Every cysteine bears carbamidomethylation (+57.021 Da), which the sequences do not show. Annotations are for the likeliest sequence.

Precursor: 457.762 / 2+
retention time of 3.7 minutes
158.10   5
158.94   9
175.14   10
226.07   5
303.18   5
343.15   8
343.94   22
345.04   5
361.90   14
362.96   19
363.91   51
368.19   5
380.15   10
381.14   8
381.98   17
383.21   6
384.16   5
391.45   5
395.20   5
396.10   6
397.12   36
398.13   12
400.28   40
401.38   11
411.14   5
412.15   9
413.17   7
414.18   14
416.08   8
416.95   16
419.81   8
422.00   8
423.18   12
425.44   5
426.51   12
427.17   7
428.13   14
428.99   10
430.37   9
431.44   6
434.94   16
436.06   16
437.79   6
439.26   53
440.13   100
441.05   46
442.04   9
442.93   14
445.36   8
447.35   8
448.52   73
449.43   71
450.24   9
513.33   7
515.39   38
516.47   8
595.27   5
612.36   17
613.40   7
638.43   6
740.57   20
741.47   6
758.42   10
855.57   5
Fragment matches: y1 +R (175.14) | y2 +Q (303.18) | y4 +LV (515.39) | y6 +QD (758.42) | b3 +RQD (400.28) | b4 +L (513.33) | b5 +V (612.36) | b6 +Q (740.57) | y1-NH3 (158.10) | b5-NH3 (595.27) | precursor-H2O++ (448.52) | b3 isotope (401.38) | y4 isotope (516.47)
Sequences that fit:
- RQDLVQR	strong, 95%
Share of listed intensity explained: 24% | Source protein: Folliculin-interacting protein 1 (Fnip1, Q68FD7) | Observed mass: 913.509 Da | Stretches of unproven order: Q2-D3

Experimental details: The sample material stems from Mus musculus. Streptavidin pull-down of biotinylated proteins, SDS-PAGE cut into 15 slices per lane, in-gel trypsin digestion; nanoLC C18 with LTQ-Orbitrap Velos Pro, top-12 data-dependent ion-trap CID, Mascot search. The sample: strain: Neuro2a; material: cells; treatment: biotin; extract: streptavidin pull-down, SDS-PAGE gel slice, in-gel trypsin digest; method: nanoLC C18, LTQ-Orbitrap Velos Pro, data-dependent CID. The proteins had been digested by trypsin. MS2 resolution: low (0.5 m/z tolerance).